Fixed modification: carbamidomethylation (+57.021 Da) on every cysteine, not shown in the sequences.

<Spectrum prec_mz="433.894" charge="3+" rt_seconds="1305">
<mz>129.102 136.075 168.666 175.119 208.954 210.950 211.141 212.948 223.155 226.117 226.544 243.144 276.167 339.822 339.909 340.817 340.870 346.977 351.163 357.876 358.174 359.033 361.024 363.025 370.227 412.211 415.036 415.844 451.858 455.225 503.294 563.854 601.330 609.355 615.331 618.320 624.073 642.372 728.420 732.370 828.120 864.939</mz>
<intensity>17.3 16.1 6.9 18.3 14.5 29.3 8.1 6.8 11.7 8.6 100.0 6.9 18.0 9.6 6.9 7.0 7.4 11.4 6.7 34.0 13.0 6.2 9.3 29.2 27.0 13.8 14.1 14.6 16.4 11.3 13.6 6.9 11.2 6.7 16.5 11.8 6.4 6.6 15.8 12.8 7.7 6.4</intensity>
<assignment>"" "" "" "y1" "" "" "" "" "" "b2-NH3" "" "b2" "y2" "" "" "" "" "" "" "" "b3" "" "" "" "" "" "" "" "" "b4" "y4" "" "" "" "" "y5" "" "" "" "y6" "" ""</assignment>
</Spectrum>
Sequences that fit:
1. NKDPLNDNLTR (very high)
Modified residues: none | Formula: C53H90N18O20 | Neutral mass: 1298.660 Da | Residues whose order the peaks leave open: N1-K2, N8-L9

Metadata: Species of origin: Fomitopsis pinicola. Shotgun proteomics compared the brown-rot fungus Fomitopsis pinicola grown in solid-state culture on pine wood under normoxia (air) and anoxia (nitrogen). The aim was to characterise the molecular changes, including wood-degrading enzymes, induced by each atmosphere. Protein cleavage by trypsin. The mass spectrometer was Orbitrap Exploris 480.